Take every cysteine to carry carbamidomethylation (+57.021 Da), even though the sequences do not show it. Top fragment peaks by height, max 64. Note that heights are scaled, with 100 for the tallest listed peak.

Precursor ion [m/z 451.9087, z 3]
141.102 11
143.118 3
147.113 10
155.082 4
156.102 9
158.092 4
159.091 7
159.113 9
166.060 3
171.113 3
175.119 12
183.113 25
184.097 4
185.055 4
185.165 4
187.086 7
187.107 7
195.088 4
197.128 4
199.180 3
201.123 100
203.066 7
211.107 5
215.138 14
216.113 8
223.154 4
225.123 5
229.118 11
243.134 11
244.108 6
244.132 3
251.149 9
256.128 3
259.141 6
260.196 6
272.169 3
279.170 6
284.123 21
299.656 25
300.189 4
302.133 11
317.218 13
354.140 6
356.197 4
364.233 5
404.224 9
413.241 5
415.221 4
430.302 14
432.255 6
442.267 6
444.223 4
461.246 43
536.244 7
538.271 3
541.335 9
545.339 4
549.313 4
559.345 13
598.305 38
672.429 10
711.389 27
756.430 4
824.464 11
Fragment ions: y1-NH3 158.09 | internal-SV-CO 159.11 | y1 175.12 | internal-DS-H2O 185.06 | internal-SV 187.11 | internal-HG 195.09 | a2 201.12 | internal-DS 203.07 | b2-H2O 211.11 | internal-LH-CO 223.15 | b2 229.12 | internal-LH 251.15 | y2-NH3 259.14 | internal-DSV-H2O 284.12 | y6(2+) 299.66 | internal-SVI 300.19 | internal-DSV 302.13 | y7(2+) 356.20 | internal-ILH 364.23 | y4 404.22 | internal-LDSV 415.22 | y5-NH3 444.22 | y5 461.25 | y6 598.31 | y7 711.39 | y8 824.46
Proposed peptides:
1. DLDSVILHGGATR | secure
Modifications: none; Molecular formula: C57H96N18O20; Bond coverage: 7 of 12; Protein: Hypoxia up-regulated protein 1 (MMYC01_209757, A0A175VQ26); Protein positions: 398-410; Species: Madurella mycetomatis; Order not fixed by the main ion series: D1-L2, D3-V5, G10-T12

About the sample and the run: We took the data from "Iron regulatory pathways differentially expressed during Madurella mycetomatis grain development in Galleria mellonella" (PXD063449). Sample origin: Madurella mycetomatis. Recorded for this sample: strain: MM55; material: mycelia; treatment: iron limitation; time: 7 days; medium: iron-deplete yeast nitrogen base with glucose and glutamine, pH 6.5; extract: SDS lysate, FASP tryptic digest. Proteins were proteolysed with trypsin. The peptide ions were fragmented by HCD; the mass spectrometer was Q Exactive.